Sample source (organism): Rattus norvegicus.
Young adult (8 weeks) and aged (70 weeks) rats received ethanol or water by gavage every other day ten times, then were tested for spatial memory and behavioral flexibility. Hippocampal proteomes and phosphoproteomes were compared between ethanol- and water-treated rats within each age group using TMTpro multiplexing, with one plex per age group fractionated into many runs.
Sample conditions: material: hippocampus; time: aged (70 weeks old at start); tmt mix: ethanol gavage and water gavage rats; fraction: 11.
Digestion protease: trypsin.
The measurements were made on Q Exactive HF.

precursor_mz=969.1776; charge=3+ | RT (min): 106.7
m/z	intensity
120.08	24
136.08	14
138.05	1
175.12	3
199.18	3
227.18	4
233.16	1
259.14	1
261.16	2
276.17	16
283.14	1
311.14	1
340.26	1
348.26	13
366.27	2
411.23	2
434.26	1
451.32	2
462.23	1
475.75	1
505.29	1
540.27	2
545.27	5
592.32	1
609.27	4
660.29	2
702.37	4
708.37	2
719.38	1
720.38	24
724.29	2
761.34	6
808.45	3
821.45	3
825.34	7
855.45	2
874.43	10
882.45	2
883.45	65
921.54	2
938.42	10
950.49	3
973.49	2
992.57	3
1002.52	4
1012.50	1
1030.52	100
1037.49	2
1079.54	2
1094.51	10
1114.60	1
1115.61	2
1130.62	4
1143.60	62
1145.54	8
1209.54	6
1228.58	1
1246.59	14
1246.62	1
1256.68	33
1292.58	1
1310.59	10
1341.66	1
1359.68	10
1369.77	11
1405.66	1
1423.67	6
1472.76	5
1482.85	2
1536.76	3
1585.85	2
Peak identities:
175.12: y1
276.17: y2
462.23: y4
609.27: y5
724.29: y6
825.34: y7
938.42: y8
1037.49: y9
1094.51: y10
1209.54: y11
1310.59: y12
1423.67: y13
1536.76: y14
434.26: b1
505.29: b2
592.32: b3
720.38: b4
883.45: b5
1030.52: b6
1143.60: b7
1256.68: b8
1369.77: b9
1482.85: b10
259.14: y2-NH3
545.27: y5-CH4SO
660.29: y6-CH4SO
761.34: y7-CH4SO
874.43: y8-CH4SO
973.49: y9-CH4SO
1145.54: y11-CH4SO
1246.59: y12-CH4SO
1292.58: y12-H2O
1359.68: y13-CH4SO
1405.66: y13-H2O
1472.76: y14-CH4SO
1585.85: y15-CH4SO
702.37: b4-H2O
1012.50: b6-H2O
855.45: a5
1002.52: a6
1115.61: a7
199.18: int. IL-CO
227.18: int. IL
233.16: int. FI-CO
261.16: int. FI
283.14: int. YF-CO
311.14: int. YF
340.26: int. ILL
120.08: imm(F)
136.08: imm(Y)
Proposed peptides:
1. [TMTpro]-EASQYFILLILTDGVITDM[Oxidation]ADTR, probability 99%
PTMs: a TMTpro tag on the N-terminus and oxidation on M19
Theoretical neutral mass: 2904.5115 Da
Error: -0.2 ppm
Cleavages seen: 21 of 22
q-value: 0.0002
Species: Rattus norvegicus